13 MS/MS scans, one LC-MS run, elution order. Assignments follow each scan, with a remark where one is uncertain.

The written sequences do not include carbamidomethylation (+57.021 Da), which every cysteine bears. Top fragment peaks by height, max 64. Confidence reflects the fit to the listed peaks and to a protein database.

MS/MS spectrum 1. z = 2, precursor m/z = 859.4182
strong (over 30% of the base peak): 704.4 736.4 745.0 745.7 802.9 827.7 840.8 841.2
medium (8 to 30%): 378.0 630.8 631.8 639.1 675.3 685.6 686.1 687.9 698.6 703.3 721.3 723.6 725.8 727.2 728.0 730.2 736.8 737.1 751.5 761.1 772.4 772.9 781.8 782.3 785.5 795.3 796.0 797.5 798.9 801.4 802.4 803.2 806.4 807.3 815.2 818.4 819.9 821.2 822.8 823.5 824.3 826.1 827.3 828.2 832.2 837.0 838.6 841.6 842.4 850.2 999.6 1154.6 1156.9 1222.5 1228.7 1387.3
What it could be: no confident match
Precursor neutral mass: 1716.822 Da

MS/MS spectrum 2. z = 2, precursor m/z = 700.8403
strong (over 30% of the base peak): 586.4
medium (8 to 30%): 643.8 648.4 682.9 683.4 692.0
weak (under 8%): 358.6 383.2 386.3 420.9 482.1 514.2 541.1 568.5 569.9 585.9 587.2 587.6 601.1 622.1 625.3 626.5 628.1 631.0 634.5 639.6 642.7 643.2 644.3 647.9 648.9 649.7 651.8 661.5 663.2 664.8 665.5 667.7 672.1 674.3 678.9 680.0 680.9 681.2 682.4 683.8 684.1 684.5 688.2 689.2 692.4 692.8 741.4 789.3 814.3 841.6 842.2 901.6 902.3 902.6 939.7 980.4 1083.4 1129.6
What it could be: unknown
Precursor neutral mass: 1399.666 Da

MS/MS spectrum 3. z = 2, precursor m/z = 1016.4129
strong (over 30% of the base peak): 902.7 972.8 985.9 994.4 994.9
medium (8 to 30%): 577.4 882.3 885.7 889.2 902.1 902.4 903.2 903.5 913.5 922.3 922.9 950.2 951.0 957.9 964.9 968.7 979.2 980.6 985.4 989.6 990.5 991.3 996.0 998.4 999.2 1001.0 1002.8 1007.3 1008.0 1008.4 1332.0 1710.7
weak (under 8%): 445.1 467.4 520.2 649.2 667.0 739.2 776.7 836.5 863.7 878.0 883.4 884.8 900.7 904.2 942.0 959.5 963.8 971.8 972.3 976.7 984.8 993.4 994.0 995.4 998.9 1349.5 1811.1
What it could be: unknown
Precursor neutral mass: 2030.811 Da

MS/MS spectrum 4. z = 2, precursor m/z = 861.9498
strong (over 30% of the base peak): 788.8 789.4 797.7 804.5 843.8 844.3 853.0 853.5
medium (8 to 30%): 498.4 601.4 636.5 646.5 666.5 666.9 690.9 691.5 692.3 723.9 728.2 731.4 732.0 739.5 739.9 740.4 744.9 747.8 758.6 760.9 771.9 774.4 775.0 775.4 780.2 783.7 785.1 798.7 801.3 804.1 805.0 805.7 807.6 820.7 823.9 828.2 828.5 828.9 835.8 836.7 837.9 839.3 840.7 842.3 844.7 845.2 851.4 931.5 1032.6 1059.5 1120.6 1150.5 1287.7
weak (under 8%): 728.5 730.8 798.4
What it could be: unidentified
Precursor neutral mass: 1721.885 Da

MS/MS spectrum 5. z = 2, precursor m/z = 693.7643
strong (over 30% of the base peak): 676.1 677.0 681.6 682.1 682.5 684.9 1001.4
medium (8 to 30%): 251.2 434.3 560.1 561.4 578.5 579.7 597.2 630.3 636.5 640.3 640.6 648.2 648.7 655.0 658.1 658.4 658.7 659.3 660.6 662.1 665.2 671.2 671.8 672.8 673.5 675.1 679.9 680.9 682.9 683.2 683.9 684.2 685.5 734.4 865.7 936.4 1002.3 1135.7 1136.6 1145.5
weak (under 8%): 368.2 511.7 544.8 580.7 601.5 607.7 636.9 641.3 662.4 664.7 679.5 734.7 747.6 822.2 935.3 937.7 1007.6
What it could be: unknown
Precursor neutral mass: 1385.514 Da

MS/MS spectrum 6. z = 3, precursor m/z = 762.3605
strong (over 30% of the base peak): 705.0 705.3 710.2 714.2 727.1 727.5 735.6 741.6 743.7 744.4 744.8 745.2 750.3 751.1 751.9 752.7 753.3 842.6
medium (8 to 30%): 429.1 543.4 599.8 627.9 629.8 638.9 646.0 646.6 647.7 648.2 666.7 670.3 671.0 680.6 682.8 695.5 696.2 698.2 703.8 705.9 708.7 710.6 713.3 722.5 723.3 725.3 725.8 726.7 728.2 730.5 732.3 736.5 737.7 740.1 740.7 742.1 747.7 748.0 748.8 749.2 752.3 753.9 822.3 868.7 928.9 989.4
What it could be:
  VRYCDGSSFTGNVEAVNPANK [likely, 65%]
Precursor neutral mass: 2284.060 Da
Identified fragments:
mz,ion
429.1,y4
713.3,y7
842.6,y8
722.5,b13^2
822.3,b15^2
928.9,b17^2

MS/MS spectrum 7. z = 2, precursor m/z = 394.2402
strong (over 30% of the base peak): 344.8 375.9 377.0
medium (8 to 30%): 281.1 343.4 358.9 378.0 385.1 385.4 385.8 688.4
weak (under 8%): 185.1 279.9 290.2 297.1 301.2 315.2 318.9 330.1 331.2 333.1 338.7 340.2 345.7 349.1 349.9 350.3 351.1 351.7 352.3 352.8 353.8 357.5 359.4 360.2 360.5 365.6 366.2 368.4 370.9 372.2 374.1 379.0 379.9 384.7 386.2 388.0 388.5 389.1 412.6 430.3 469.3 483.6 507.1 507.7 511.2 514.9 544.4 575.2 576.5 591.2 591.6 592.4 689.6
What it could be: unknown
Precursor neutral mass: 786.466 Da

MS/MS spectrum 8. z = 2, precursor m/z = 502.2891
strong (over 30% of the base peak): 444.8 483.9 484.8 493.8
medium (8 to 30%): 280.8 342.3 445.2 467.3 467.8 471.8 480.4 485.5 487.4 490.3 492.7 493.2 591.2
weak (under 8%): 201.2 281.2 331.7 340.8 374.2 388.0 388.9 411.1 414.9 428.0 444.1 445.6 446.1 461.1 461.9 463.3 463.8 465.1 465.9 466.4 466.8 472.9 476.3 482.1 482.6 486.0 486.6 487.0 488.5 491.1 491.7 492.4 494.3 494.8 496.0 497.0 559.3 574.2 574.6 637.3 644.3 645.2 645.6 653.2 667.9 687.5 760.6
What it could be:
  RSWGASLVK [possible, 55%]
Precursor neutral mass: 1002.564 Da
Identified fragments:
mz,ion
574.6,y6
760.6,y7
487.4,b4
342.3,y3-NH3
493.8,p-H2O^2

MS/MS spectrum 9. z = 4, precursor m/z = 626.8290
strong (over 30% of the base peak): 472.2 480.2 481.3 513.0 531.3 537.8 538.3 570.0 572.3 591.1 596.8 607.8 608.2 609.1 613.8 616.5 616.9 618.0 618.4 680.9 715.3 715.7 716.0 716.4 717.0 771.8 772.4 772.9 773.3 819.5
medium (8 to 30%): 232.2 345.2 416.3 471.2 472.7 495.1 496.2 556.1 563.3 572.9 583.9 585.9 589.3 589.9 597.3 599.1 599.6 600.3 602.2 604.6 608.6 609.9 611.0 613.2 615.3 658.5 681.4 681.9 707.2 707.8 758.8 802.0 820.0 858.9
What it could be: no peptide assigned
Precursor neutral mass: 2503.287 Da

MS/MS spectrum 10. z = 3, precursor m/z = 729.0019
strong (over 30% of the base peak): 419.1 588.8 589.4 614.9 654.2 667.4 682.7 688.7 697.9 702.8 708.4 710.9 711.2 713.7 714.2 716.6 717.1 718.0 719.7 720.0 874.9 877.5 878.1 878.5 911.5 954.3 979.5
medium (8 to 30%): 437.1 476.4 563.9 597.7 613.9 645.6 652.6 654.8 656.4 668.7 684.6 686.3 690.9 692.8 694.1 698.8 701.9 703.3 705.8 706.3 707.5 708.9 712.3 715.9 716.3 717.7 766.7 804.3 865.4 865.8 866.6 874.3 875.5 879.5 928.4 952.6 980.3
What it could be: no reliable match
Precursor neutral mass: 2183.984 Da

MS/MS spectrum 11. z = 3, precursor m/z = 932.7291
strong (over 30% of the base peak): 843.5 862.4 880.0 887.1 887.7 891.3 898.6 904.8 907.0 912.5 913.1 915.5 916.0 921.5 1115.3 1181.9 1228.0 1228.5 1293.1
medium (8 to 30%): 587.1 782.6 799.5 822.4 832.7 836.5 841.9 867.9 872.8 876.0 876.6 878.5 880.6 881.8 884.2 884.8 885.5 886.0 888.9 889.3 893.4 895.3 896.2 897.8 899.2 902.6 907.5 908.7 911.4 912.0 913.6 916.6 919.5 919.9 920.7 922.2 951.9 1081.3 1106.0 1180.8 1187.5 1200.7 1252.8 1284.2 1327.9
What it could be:
  AAAEGNTDFFEVDHRYETGVYMCN [possible, 50%]
Precursor neutral mass: 2795.165 Da
Identified fragments:
mz,ion
587.1,y4
887.1,y14^2
1228.0,y20^2
1327.9,y22^2
912.5,b16^2
1252.8,b22^2

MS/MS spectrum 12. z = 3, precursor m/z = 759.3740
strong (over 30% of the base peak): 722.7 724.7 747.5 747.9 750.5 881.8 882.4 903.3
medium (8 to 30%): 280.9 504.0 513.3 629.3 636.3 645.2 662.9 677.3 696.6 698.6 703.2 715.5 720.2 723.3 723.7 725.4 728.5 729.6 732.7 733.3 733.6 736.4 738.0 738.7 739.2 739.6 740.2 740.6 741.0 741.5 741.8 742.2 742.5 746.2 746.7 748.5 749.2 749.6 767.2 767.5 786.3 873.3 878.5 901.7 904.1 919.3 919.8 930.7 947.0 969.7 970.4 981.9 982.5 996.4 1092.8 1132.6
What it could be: not identified
Precursor neutral mass: 2275.100 Da

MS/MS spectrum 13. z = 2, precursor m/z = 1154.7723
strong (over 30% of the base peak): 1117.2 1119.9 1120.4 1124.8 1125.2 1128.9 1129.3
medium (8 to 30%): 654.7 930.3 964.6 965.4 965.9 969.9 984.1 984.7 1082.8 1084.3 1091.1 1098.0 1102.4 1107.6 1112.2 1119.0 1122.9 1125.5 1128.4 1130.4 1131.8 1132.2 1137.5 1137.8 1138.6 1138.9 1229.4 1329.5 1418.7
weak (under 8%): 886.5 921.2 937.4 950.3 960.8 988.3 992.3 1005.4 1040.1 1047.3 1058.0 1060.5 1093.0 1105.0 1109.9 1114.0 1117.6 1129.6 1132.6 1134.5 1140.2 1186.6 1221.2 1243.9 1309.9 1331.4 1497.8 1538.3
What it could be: no peptide assigned
Precursor neutral mass: 2307.530 Da

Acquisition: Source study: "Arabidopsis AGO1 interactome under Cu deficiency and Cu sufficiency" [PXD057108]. Source organism: Arabidopsis thaliana. Recorded for this sample: strain: Col-0; material: seedlings; time: 12 days growth; extract: Strep-Tactin affinity purification of TST-AGO1 complexes. The proteins were cleaved with trypsin. Instrument: Orbitrap Fusion (fragmentation by CID). Fragment tolerance: 0.5 m/z.